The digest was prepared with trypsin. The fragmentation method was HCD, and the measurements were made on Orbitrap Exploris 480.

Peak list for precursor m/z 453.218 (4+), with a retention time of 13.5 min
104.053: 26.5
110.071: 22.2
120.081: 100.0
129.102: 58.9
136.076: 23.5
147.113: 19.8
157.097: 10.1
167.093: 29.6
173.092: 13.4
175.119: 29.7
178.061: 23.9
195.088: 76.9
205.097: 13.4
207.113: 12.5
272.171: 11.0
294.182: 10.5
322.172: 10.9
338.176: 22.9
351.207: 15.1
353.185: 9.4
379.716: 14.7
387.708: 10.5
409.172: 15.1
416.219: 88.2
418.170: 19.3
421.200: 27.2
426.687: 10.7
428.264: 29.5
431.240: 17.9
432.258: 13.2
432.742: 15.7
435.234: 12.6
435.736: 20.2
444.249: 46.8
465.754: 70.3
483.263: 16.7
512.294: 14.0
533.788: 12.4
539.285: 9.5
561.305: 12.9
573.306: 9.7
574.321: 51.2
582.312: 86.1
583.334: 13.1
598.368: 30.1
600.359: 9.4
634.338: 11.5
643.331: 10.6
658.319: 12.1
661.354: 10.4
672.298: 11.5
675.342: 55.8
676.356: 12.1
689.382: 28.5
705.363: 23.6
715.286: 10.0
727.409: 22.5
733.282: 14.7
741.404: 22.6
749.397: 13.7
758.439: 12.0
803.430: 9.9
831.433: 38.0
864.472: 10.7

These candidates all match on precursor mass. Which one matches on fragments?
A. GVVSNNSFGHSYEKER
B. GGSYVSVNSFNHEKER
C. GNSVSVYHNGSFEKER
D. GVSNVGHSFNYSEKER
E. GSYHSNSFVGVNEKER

The peptide is GSYHSNSFVGVNEKER (E). b and y ions matched in the spectrum: 5 for A, 3 for B, 3 for C, 4 for D and 11 for E.

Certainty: secure, 99%
Fragment assignments: 110.071: imm. H, 120.081: imm. F, 136.076: imm. Y, 175.119: y1, 338.176: y5++, 387.708: y6++, 416.219: y7++, 432.258: y3, 465.754: y8++, 539.285: y9++, 561.305: y4, 658.319: y5-NH3, 675.342: y5, 715.286: b7-H2O, 733.282: b7, 831.433: y7